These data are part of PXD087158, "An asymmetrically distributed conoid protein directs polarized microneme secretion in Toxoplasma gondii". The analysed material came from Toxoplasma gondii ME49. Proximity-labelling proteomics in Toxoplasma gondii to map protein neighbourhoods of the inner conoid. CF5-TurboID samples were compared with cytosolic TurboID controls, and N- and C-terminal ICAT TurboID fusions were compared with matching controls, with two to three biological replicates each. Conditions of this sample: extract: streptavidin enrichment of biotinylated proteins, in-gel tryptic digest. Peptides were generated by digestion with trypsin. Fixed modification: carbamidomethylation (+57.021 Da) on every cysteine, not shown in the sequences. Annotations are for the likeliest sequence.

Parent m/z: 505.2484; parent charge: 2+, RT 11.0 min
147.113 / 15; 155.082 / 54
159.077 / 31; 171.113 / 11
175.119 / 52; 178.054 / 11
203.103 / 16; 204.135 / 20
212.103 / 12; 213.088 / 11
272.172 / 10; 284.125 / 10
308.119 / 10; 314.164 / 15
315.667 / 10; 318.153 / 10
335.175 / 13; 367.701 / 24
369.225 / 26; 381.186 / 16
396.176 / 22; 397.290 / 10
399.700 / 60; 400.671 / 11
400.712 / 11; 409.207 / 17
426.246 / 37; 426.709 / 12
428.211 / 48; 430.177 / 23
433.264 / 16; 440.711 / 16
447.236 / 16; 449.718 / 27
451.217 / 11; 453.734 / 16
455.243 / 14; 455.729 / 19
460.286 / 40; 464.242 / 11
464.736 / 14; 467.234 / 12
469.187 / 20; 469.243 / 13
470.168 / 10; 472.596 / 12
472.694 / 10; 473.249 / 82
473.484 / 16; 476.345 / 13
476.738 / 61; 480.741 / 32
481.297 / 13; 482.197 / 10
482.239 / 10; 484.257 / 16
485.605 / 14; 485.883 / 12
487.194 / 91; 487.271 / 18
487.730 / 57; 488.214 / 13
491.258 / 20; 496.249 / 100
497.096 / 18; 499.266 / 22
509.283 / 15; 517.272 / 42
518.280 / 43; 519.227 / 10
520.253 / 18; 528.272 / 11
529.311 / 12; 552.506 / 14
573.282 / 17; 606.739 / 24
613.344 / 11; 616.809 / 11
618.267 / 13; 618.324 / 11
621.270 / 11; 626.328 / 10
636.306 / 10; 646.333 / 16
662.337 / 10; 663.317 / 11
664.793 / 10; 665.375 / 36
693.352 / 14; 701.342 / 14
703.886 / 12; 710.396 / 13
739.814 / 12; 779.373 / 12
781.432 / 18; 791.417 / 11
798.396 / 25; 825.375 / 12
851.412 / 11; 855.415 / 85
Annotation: [(155.082, "b2"), (175.119, "y1"), (212.103, "b3"), (272.172, "y2"), (367.701, "y7-CH4SO++"), (369.225, "y3"), (399.700, "y7++"), (426.246, "y4"), (428.211, "y8++"), (430.177, "int(GPQM(ox))"), (473.249, "precursor-CH4SO++"), (476.738, "y9++"), (509.283, "y5-CH4SO"), (520.253, "b6-CH4SO"), (573.282, "y5"), (701.342, "y6"), (791.417, "y8-CH4SO"), (798.396, "y7"), (855.415, "y8")]
Putative peptide: GPGPQM(ox)GPPR
Posterior probability: 0.99
Alternatives: -
Elemental formula: C42H68N14O13S
Mass error: +1.1 ppm
Backbone bonds with an ion: 9 of 9
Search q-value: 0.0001
Precursor neutral mass: 1008.482 Da
Stretches of unproven order: none